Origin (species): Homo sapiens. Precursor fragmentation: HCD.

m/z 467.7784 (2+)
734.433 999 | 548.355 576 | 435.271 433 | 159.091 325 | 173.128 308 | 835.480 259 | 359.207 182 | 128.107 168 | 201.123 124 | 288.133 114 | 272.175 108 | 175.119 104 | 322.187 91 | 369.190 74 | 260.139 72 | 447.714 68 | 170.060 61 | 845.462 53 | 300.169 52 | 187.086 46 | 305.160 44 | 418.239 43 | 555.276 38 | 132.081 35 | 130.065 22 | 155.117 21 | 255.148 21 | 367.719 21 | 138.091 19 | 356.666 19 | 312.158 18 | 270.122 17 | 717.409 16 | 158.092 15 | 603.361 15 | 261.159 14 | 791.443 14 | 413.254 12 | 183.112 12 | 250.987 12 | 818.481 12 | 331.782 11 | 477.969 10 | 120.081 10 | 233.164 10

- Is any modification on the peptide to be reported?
  No reportable modification.

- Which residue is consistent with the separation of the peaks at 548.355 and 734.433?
  A gap of 186.078 fits tryptophan (W), residue mass 186.079.

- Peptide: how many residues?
  A total of 7 residues.

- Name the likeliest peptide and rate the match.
  VTWILFR (0.99)

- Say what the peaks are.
  120.081 [Imm-F], 158.092 [y1-NH3], 159.091 [Imm-W], 173.128 [a2], 175.119 [y1], 183.112 [b2-H2O], 201.123 [b2], 233.164 [internal LF-CO], 260.139 [internal TW-CO], 261.159 [internal LF], 270.122 [internal TW-H2O], 272.175 [internal WI-CO], 288.133 [internal TW], 300.169 [internal WI], 305.160 [y2-NH3], 322.187 [y2], 359.207 [a3], 367.719 [y5(2+)], 369.190 [b3-H2O], 413.254 [internal WIL], 435.271 [y3], 548.355 [y4], 717.409 [y5-NH3], 734.433 [y5], 835.480 [y6]

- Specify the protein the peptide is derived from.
  Carbonic anhydrase-related protein (CA8, P35219), residues 231 to 237.

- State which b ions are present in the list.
  b2.

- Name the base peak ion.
  The peak at m/z 734.433 is the ion y5, which here means the last 5 residues (WILFR), charge 1+.